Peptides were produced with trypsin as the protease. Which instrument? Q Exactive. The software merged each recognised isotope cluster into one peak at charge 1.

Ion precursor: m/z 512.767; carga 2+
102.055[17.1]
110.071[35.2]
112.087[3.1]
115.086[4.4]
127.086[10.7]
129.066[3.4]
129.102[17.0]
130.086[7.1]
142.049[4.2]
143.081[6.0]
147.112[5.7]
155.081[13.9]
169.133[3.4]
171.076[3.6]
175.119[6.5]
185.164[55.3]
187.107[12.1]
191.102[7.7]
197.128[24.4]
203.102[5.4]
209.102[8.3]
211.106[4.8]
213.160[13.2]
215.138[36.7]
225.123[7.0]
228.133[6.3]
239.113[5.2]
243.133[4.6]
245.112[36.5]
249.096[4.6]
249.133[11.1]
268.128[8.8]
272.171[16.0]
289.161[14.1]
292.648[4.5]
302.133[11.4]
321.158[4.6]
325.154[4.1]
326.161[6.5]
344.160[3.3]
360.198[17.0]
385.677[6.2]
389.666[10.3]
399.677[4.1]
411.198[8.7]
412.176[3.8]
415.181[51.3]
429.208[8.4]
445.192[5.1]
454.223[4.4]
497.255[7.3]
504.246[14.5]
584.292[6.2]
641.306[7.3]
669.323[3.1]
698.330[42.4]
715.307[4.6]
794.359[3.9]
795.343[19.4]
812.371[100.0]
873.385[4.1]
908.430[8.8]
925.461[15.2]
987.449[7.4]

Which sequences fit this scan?
VLNGGSHAGGR, probability 0.99

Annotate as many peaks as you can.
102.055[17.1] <n/a>
110.071[35.2] <Imm-H>
112.087[3.1] <Imm-R-NH3>
115.086[4.4] <n/a>
127.086[10.7] <n/a>
129.066[3.4] <internal AG>
129.102[17.0] <n/a>
130.086[7.1] <n/a>
142.049[4.2] <n/a>
143.081[6.0] <n/a>
147.112[5.7] <n/a>
155.081[13.9] <n/a>
169.133[3.4] <n/a>
171.076[3.6] <n/a>
175.119[6.5] <y1>
185.164[55.3] <a2>
187.107[12.1] <n/a>
191.102[7.7] <n/a>
197.128[24.4] <n/a>
203.102[5.4] <n/a>
209.102[8.3] <internal HA>
211.106[4.8] <n/a>
213.160[13.2] <b2>
215.138[36.7] <n/a>
225.123[7.0] <n/a>
228.133[6.3] <internal LN>
239.113[5.2] <n/a>
243.133[4.6] <n/a>
245.112[36.5] <n/a>
249.096[4.6] <n/a>
249.133[11.1] <y5^2>
268.128[8.8] <n/a>
272.171[16.0] <n/a>
289.161[14.1] <y3>
292.648[4.5] <y6^2>
302.133[11.4] <n/a>
321.158[4.6] <y7^2>
325.154[4.1] <n/a>
326.161[6.5] <n/a>
344.160[3.3] <n/a>
360.198[17.0] <y4>
385.677[6.2] <n/a>
389.666[10.3] <n/a>
399.677[4.1] <n/a>
411.198[8.7] <n/a>
412.176[3.8] <n/a>
415.181[51.3] <n/a>
429.208[8.4] <n/a>
445.192[5.1] <n/a>
454.223[4.4] <y10-H2O^2>
497.255[7.3] <y5>
504.246[14.5] <p-NH3^2>
584.292[6.2] <y6>
641.306[7.3] <y7>
669.323[3.1] <n/a>
698.330[42.4] <y8>
715.307[4.6] <n/a>
794.359[3.9] <y9-H2O>
795.343[19.4] <y9-NH3>
812.371[100.0] <y9>
873.385[4.1] <n/a>
908.430[8.8] <y10-NH3>
925.461[15.2] <y10>
987.449[7.4] <n/a>

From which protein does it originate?
phosphopyruvate hydratase (DASC09_020680, A0AAV5QIS0, Saccharomycopsis crataegensis), residues 153 to 163.

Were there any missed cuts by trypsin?
There are none.